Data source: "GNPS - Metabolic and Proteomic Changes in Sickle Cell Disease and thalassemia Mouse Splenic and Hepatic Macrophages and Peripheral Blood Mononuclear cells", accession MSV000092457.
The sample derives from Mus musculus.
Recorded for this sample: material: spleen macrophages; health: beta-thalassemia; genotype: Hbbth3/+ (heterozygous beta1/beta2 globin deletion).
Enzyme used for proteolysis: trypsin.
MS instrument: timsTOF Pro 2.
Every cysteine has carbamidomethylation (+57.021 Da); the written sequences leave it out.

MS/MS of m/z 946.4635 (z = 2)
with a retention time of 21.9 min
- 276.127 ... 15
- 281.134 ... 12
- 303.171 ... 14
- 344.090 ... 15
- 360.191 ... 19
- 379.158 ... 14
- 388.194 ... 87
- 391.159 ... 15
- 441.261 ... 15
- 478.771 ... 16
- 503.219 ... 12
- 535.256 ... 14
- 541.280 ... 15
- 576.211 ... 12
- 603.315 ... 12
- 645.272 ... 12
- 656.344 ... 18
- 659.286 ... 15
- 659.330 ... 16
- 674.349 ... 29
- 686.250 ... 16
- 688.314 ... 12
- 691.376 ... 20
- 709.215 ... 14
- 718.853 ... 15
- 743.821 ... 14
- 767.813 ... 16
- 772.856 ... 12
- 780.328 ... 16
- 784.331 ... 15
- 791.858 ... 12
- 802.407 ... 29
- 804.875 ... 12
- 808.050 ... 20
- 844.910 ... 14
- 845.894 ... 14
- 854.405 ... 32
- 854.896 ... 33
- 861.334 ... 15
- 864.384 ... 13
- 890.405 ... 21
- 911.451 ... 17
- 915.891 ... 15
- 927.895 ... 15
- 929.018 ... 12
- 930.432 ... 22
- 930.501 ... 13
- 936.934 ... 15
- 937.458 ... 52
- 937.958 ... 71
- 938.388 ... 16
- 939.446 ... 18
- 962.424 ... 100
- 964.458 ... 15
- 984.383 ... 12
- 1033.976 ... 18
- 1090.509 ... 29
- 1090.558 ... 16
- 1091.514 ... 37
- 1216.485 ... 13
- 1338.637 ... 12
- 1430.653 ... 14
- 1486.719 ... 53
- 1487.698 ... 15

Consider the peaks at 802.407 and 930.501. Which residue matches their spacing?
Spacing 128.094 -> lysine (K), residue mass 128.095.

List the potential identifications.
ALFQDVQKPSQDEW[+15.9949]GK 0.85

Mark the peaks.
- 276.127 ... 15 unknown
- 281.134 ... 12 unknown
- 303.171 ... 14 unknown
- 344.090 ... 15 unknown
- 360.191 ... 19 unknown
- 379.158 ... 14 unknown
- 388.194 ... 87 unknown
- 391.159 ... 15 int(FQD)
- 441.261 ... 15 unknown
- 478.771 ... 16 unknown
- 503.219 ... 12 unknown
- 535.256 ... 14 y4
- 541.280 ... 15 unknown
- 576.211 ... 12 unknown
- 603.315 ... 12 unknown
- 645.272 ... 12 unknown
- 656.344 ... 18 b6-H2O
- 659.286 ... 15 unknown
- 659.330 ... 16 y11++
- 674.349 ... 29 b6
- 686.250 ... 16 unknown
- 688.314 ... 12 unknown
- 691.376 ... 20 unknown
- 709.215 ... 14 unknown
- 718.853 ... 15 unknown
- 743.821 ... 14 unknown
- 767.813 ... 16 unknown
- 772.856 ... 12 unknown
- 780.328 ... 16 unknown
- 784.331 ... 15 unknown
- 791.858 ... 12 unknown
- 802.407 ... 29 b7
- 804.875 ... 12 unknown
- 808.050 ... 20 unknown
- 844.910 ... 14 b14++
- 845.894 ... 14 y14-NH3++
- 854.405 ... 32 y14++
- 854.896 ... 33 unknown
- 861.334 ... 15 unknown
- 864.384 ... 13 unknown
- 890.405 ... 21 unknown
- 911.451 ... 17 unknown
- 915.891 ... 15 unknown
- 927.895 ... 15 unknown
- 929.018 ... 12 unknown
- 930.432 ... 22 unknown
- 930.501 ... 13 b8
- 936.934 ... 15 unknown
- 937.458 ... 52 precursor-H2O++
- 937.958 ... 71 precursor-NH3++
- 938.388 ... 16 unknown
- 939.446 ... 18 unknown
- 962.424 ... 100 y8
- 964.458 ... 15 unknown
- 984.383 ... 12 unknown
- 1033.976 ... 18 unknown
- 1090.509 ... 29 y9
- 1090.558 ... 16 unknown
- 1091.514 ... 37 y9 isotope
- 1216.485 ... 13 unknown
- 1338.637 ... 12 unknown
- 1430.653 ... 14 unknown
- 1486.719 ... 53 b13
- 1487.698 ... 15 unknown

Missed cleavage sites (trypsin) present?
Missed cleavages: none.

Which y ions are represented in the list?
y4, y8, y9, y11 and y14.

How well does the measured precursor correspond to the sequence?
The error is +0.7 ppm, given a calculated m/z of 946.4629.